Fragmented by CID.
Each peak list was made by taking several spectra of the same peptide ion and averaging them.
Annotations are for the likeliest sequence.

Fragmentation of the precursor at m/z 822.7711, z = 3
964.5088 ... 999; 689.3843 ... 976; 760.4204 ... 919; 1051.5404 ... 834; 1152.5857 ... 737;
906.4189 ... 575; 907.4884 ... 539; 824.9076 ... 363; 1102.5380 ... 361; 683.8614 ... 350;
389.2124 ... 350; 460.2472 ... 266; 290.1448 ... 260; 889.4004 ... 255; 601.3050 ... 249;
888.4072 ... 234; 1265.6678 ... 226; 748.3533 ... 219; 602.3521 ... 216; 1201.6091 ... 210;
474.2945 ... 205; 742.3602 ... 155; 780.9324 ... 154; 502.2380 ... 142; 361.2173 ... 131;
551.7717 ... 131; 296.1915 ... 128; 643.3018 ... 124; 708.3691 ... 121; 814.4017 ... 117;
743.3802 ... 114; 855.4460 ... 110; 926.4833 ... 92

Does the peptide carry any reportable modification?
Negative.

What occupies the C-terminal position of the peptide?
Residue: arginine (R).

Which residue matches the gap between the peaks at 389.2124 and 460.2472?
That is a gap of 71.0348, so it matches alanine (A) (residue mass 71.0371).

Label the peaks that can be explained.
474.2945 y4
602.3521 y5 +Q
689.3843 y6 +S
760.4204 y7 +A
907.4884 y8 +F
964.5088 y9 +G
1051.5404 y10 +S
1152.5857 y11 +T
1265.6678 y12 +I
780.9324 y15^2 +PVV
290.1448 b3 +AAF
389.2124 b4 +V
460.2472 b5 +A
748.3533 b8 +SNS
906.4189 b10 +GT
1102.5380 b12 +PV
1201.6091 b13 +V
888.4072 b10-18
889.4004 b10-17
361.2173 a4
296.1915 PVV internal

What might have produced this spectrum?
AAFVASNSGTPVVITSGFASQSIVR, probability 99%